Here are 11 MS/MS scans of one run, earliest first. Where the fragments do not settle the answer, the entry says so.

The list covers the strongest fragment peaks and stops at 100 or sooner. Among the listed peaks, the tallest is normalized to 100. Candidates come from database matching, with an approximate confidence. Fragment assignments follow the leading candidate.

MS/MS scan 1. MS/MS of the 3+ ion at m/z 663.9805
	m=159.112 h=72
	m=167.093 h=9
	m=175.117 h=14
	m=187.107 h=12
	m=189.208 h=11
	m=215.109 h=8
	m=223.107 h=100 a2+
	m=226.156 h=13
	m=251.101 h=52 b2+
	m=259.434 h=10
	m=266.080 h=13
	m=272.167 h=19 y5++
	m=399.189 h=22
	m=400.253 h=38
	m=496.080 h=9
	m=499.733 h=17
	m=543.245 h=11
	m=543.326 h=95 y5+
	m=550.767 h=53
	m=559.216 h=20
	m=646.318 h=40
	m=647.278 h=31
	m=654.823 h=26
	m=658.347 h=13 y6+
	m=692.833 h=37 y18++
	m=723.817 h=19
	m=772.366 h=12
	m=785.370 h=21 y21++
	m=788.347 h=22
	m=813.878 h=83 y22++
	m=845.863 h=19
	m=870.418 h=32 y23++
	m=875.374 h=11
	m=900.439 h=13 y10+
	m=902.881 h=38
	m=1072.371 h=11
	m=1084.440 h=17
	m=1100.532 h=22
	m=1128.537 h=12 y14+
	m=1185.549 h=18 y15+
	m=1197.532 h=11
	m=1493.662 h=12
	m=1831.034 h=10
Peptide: SYLGGGAGAAGGGGGGGGADPGNKK (very likely, 90%)

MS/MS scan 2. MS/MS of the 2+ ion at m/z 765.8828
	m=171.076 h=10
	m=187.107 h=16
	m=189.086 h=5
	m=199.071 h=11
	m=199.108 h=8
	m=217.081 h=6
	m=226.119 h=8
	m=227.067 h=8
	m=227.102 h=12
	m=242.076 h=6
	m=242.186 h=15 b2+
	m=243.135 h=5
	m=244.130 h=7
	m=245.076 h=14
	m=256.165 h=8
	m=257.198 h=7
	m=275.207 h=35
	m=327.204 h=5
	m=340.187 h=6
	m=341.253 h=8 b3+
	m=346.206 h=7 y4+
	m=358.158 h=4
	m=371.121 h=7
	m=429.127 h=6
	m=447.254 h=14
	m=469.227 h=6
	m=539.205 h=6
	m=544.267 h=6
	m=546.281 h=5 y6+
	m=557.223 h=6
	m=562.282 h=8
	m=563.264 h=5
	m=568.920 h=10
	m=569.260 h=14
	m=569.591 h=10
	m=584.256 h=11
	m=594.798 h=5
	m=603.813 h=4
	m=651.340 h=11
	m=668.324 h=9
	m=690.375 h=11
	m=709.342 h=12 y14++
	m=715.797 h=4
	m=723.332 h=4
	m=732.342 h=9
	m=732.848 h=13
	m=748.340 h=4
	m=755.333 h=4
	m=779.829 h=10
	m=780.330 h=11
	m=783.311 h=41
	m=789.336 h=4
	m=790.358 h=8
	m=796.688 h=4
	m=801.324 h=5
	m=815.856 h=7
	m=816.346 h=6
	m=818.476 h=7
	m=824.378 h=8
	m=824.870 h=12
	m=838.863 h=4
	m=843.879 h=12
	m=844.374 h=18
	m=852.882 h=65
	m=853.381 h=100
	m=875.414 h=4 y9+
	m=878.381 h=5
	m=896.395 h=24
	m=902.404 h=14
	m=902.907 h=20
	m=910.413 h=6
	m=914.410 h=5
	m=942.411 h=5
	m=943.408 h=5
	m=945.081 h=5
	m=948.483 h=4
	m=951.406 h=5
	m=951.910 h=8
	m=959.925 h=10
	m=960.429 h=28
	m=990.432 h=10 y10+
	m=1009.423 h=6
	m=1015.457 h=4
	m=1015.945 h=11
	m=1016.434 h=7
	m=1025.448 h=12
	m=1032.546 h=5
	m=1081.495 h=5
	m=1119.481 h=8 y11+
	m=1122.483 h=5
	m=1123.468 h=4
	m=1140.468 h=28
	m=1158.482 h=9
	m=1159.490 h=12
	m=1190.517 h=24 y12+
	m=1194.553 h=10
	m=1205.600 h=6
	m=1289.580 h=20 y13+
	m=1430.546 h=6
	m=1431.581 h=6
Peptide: IKVAEDEAEAEAGAK (very likely, 90%)

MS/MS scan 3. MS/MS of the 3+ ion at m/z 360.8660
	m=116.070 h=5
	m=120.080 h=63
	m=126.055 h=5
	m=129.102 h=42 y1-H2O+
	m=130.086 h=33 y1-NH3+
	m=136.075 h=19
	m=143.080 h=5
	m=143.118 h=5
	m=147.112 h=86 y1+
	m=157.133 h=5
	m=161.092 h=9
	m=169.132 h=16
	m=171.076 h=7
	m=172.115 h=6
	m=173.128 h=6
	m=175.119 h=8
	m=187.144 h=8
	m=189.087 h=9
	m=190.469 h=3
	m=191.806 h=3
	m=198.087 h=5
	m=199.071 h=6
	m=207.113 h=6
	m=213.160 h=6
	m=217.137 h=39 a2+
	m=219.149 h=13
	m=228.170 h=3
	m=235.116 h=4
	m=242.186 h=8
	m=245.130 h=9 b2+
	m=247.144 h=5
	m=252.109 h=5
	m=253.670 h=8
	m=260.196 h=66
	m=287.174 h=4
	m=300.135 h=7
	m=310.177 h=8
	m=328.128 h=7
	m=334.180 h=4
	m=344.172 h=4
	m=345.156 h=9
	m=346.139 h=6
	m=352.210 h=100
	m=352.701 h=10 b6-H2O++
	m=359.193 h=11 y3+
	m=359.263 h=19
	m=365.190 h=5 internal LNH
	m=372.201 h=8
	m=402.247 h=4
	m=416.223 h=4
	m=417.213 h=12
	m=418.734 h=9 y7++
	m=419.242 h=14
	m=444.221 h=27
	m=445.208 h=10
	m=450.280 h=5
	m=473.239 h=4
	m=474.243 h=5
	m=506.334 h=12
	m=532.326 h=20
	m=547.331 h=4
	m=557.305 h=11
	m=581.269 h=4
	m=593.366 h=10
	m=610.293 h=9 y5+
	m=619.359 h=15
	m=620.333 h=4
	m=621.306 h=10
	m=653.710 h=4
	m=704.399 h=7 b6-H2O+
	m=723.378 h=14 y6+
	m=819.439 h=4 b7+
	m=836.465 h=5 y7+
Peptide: IMLLNHPDK (very likely, 95%)

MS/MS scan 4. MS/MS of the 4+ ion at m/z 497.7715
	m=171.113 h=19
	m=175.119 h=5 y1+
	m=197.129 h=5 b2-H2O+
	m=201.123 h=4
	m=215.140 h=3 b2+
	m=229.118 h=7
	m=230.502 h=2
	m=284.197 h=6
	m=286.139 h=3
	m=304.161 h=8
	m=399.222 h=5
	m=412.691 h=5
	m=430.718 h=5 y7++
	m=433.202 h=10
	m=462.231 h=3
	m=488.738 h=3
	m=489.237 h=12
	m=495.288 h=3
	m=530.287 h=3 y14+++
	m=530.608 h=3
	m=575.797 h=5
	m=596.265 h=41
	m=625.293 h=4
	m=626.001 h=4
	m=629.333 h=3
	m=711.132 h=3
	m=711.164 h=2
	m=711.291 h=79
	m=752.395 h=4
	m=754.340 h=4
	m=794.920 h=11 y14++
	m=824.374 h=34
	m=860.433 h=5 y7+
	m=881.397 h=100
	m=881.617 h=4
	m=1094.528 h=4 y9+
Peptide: LTGKPGQVLPHPELC[Carbamidomethyl]SVR (very likely, 90%)
Looks chimeric with: LGLDYEER (2+, m/z 497.74): b2+ 171.113, b3+ 284.197, y2+ 304.161, b4+ 399.222, y3+ 433.202, y4+ 596.265, y7+ 881.397

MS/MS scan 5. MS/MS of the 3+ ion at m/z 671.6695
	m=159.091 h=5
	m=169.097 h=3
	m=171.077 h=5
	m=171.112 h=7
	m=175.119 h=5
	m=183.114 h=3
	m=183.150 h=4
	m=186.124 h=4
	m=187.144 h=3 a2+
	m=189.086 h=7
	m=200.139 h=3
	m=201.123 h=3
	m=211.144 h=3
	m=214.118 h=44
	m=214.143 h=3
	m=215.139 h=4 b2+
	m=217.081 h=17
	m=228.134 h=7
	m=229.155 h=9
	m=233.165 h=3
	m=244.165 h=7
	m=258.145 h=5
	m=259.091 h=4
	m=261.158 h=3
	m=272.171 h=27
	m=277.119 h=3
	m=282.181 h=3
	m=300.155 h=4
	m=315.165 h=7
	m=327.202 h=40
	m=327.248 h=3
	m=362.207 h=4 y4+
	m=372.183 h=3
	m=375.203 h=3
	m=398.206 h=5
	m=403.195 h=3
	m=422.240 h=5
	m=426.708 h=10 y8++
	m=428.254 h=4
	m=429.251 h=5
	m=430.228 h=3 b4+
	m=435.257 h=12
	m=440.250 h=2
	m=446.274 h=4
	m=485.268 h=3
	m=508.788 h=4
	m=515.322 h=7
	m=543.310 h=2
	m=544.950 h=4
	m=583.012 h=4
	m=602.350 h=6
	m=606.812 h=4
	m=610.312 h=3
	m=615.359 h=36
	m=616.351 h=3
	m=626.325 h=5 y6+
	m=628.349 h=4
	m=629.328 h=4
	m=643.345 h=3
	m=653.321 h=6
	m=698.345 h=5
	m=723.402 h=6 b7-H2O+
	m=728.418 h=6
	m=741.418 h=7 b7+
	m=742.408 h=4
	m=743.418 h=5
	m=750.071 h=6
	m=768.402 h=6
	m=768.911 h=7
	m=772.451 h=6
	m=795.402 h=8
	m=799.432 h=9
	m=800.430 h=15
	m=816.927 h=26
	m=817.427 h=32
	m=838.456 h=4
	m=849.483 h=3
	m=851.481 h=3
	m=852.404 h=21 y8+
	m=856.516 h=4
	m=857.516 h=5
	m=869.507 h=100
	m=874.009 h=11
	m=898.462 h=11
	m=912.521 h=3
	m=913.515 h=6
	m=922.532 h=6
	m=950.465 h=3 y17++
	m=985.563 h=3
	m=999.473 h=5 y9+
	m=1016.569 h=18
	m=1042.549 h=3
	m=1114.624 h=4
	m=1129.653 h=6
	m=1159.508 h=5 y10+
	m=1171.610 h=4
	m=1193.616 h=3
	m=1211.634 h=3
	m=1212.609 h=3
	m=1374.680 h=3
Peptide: ITQSPLTIC[Carbamidomethyl]FPEYTGASK (very likely, 90%)
Looks chimeric with: VNLFPGLSPSALK (2+, m/z 671.89): b2+ 214.118, b3+ 327.202, y5+ 515.322, y6+ 602.350, b6+ 628.349, y8+ 772.451, y9+ 869.507

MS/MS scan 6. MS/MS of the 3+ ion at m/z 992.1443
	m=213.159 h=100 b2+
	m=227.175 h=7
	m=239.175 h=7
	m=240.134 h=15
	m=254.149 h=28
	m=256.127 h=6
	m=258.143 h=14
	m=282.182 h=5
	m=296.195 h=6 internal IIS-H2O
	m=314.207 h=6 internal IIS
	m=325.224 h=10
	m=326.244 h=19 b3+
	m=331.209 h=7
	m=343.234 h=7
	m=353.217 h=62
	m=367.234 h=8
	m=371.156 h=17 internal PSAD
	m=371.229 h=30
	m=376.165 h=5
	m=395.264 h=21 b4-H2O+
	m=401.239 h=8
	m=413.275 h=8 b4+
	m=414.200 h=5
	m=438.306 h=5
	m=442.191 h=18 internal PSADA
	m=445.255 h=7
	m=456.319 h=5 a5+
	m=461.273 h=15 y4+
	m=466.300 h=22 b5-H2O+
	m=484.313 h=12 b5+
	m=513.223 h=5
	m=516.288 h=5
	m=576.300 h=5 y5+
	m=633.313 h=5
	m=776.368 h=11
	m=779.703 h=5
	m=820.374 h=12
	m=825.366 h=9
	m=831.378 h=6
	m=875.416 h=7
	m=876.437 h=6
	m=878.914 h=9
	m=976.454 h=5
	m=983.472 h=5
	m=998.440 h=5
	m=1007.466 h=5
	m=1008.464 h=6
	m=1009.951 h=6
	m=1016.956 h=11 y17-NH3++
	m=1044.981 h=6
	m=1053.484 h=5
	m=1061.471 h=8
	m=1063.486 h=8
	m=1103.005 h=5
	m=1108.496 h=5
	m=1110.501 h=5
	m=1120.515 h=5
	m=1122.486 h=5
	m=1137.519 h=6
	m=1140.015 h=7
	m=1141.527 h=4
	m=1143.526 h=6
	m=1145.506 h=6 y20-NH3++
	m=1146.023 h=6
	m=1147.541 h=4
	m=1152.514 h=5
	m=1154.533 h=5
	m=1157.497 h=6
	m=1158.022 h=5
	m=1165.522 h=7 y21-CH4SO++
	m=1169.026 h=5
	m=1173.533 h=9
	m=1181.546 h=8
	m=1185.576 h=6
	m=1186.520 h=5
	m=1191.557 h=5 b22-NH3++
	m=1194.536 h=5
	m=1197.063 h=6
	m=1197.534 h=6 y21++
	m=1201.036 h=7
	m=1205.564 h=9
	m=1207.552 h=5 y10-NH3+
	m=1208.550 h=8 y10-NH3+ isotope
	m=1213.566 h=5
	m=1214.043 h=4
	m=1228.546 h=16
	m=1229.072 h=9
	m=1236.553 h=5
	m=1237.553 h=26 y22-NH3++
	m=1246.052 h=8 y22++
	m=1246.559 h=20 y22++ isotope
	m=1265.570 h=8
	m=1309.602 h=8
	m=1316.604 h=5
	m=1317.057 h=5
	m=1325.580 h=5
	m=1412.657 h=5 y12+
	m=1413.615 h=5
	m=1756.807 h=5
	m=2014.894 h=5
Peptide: VIISAPSADAPM[Oxidation]FVM[Oxidation]GMNQDKYDNSLK (likely, 75%); VIISAPSADAPMFVM[Oxidation]GM[Oxidation]NQDKYDNSLK (long shot, 10%); something else (long shot, 15%)
The fragments leave the site open.

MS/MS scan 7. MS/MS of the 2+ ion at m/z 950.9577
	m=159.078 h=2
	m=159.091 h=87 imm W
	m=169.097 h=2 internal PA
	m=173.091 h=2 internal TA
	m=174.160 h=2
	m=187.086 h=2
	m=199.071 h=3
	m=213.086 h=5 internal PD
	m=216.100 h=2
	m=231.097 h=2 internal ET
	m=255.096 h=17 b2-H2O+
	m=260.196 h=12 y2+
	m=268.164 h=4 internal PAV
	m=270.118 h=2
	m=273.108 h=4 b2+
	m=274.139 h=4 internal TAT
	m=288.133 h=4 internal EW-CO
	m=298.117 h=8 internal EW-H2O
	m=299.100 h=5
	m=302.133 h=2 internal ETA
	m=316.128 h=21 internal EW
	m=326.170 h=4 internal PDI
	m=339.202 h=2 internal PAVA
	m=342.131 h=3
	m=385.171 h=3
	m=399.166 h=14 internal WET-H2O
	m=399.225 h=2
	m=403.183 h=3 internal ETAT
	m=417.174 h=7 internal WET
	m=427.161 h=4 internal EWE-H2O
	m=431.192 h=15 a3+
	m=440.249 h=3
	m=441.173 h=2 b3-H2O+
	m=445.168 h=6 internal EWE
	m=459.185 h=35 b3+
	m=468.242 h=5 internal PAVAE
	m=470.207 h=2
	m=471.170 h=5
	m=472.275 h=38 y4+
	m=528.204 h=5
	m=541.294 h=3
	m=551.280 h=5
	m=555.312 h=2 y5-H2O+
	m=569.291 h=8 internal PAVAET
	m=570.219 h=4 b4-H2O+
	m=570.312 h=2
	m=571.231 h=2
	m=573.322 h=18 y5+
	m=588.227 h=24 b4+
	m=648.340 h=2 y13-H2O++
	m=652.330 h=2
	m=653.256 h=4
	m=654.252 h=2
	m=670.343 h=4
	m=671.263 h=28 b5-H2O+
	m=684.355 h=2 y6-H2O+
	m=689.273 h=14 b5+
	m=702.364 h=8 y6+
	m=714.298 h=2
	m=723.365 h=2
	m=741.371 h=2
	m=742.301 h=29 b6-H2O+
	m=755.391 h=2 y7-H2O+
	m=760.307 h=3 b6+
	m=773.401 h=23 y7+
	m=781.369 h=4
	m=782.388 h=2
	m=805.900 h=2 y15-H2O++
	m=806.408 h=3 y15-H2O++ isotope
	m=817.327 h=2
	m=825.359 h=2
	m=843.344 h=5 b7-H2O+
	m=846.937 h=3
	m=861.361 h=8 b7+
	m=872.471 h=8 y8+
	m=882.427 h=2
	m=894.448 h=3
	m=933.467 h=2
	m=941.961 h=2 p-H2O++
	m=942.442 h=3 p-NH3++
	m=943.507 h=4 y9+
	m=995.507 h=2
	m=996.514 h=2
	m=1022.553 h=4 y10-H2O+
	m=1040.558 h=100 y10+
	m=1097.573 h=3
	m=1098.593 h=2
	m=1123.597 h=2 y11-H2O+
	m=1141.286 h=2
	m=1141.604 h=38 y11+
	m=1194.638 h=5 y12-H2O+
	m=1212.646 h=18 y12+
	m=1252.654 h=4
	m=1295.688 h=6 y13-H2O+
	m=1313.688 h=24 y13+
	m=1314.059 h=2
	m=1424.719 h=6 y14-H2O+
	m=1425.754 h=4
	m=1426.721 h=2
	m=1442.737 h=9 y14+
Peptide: [Acetyl]-TEWETATPAVAETPDIK (near certain, 99%)

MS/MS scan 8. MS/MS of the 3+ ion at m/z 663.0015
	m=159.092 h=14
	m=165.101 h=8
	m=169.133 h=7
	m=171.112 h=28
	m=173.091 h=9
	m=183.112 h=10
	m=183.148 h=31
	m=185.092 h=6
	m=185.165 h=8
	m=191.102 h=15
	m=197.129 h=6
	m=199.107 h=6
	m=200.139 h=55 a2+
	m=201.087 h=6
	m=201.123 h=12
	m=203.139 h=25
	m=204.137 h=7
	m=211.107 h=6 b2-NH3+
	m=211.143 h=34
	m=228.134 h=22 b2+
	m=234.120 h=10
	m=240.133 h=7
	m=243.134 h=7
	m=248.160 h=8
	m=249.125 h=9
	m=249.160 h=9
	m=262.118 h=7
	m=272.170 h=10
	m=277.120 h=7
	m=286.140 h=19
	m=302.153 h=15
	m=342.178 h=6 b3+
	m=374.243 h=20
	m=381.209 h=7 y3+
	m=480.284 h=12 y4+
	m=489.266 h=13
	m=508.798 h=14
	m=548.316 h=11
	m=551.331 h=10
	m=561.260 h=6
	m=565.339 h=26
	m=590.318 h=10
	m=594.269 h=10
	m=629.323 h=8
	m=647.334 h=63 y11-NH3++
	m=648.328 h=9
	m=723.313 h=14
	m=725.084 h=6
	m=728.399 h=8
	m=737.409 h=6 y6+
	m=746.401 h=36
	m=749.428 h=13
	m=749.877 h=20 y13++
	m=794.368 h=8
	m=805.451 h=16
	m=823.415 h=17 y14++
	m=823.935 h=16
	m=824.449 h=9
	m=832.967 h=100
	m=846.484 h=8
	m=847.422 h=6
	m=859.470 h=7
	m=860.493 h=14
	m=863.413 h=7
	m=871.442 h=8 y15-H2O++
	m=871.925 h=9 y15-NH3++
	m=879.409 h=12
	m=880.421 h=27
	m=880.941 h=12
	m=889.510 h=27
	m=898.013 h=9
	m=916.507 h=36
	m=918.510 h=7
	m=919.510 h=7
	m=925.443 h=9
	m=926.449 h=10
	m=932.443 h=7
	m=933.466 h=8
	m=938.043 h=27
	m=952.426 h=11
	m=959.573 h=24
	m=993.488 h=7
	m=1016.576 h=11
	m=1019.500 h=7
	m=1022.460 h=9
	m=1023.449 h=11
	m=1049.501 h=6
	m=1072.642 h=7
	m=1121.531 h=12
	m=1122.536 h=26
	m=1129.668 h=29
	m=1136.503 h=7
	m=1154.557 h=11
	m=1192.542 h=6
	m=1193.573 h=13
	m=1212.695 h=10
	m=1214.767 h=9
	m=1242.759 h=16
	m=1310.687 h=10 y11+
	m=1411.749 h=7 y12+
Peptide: NLNFSTTEETLKEVFSK (near certain, 99%)

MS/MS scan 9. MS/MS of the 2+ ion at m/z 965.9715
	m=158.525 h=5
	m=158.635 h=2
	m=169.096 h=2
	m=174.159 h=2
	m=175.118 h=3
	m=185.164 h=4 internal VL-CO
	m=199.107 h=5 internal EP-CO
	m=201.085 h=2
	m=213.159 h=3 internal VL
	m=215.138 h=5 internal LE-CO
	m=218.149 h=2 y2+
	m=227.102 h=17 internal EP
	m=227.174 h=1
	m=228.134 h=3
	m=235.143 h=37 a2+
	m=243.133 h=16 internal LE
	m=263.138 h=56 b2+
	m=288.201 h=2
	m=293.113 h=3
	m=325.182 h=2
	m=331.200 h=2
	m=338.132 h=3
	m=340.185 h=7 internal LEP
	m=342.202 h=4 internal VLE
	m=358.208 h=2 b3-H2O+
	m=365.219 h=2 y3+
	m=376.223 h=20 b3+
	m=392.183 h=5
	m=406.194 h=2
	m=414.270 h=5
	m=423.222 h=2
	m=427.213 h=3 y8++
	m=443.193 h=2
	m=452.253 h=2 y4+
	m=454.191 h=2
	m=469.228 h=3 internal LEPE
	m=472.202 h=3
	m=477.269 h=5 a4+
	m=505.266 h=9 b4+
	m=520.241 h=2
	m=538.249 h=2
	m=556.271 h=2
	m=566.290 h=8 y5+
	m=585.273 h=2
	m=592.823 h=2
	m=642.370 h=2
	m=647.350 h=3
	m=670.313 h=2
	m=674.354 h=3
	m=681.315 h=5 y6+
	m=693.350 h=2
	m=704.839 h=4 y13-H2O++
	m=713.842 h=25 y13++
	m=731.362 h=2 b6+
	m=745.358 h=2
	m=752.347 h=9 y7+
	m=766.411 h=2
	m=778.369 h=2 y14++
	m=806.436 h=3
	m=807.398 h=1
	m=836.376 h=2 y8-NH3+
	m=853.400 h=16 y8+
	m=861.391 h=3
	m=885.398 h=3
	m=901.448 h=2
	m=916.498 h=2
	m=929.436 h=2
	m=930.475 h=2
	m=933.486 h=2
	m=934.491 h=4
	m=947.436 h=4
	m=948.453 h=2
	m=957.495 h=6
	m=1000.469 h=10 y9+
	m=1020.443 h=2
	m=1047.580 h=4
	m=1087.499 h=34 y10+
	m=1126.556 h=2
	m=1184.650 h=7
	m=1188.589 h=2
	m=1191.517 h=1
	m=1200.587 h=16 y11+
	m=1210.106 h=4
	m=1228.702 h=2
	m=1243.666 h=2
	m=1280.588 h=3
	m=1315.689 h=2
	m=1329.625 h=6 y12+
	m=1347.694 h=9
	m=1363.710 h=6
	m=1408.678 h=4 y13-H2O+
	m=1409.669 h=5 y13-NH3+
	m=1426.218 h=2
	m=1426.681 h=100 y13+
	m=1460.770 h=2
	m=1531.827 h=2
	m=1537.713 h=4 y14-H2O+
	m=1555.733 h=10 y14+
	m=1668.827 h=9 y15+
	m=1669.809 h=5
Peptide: YVLEPEISFTADNSFAK (near certain, 99%)

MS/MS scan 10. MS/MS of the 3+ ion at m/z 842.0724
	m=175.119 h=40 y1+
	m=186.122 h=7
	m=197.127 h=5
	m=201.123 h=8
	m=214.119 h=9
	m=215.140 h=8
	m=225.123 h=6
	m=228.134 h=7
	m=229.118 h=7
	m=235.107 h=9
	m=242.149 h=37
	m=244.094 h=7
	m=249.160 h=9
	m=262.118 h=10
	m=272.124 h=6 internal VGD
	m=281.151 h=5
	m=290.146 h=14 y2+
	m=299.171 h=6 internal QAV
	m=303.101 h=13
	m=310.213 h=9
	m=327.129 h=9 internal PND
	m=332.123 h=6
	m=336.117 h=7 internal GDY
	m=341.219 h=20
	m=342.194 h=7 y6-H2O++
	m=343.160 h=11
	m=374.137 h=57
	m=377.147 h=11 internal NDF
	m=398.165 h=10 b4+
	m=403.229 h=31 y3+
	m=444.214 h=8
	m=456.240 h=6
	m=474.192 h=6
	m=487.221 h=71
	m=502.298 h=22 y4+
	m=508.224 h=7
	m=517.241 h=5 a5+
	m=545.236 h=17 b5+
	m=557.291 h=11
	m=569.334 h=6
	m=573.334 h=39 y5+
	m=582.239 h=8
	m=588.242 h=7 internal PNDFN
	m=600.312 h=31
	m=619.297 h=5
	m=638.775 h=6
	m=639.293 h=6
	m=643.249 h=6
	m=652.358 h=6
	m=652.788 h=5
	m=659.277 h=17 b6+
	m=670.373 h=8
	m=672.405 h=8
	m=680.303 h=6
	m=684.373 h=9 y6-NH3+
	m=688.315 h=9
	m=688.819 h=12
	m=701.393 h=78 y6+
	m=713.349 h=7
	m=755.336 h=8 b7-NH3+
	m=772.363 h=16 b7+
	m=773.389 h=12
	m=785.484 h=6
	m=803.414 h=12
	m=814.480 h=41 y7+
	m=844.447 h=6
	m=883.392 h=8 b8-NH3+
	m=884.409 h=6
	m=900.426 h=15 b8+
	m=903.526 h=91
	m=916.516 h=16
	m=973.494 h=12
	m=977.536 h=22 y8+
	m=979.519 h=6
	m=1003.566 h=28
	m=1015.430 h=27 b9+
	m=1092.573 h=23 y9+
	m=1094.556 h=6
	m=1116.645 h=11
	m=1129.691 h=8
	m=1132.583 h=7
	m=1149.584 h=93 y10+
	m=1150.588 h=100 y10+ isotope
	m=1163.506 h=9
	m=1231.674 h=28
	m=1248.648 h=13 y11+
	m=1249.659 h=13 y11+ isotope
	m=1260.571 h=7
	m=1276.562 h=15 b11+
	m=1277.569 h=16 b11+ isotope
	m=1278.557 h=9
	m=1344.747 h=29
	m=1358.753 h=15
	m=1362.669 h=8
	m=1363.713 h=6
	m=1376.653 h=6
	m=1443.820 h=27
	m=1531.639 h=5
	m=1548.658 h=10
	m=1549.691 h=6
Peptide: APNDFNLQDFNVGDYIQAVLDR (near certain, 99%)
Looks chimeric with: IQVIDISMILAEAIR (2+, m/z 842.98): b2+ 242.149, b3+ 341.219, y6+ 672.405, y7+ 785.484, y10+ 1116.645, y11+ 1231.674, y12+ 1344.747, y13+ 1443.820

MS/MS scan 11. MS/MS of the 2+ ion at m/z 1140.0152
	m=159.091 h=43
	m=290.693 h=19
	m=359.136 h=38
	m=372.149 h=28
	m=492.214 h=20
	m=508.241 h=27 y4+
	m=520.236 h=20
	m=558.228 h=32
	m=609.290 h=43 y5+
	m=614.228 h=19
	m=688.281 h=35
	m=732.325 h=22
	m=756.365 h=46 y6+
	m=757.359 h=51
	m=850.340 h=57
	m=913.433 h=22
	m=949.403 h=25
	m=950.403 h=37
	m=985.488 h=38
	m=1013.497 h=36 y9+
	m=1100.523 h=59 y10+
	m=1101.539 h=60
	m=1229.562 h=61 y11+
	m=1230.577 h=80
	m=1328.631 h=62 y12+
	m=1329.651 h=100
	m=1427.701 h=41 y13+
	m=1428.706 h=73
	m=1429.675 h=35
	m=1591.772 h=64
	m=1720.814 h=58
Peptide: QSDAGTEYVVESTGVFTTMEK (very likely, 90%)

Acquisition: Taxon: Cricetulus griseus. Conditions of this sample: strain: CHO-K1 (monoclonal antibody producing); material: cells; medium: SFM-II; treatment: temperature shift to 31 °C. The protease used was trypsin. How were the spectra acquired? On Orbitrap Eclipse, using HCD.